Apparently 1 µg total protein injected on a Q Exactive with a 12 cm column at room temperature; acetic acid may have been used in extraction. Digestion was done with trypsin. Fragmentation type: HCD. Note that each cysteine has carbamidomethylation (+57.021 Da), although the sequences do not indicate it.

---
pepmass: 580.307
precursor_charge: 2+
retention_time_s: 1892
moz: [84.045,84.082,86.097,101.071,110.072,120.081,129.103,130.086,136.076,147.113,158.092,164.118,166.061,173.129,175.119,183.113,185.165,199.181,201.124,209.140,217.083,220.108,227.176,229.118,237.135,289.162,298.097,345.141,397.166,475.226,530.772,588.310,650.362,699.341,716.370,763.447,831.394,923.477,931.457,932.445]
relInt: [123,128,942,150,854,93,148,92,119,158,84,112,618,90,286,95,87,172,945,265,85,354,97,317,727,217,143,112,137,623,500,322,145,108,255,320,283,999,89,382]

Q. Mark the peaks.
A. 175.119 y1 +R, 650.362 y5, 763.447 y6 +L, 923.477 y7 +C, 530.772 y8²⁺ +H, 237.135 b2 +VH, 397.166 b3 +C, 158.092 y1-NH3, 209.140 a2, 298.097 internal HC, 86.097 immonium L/I, 110.072 immonium H, 120.081 immonium F

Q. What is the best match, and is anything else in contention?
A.
#1 VHCLNTLFR	99%
Probably mixed in: DLTDQLGEGGR [z=2] - 229.118 b2, 289.162 y3, 475.226 y5, 588.310 y6, 716.370 y7, 831.394 y8, 932.445 y9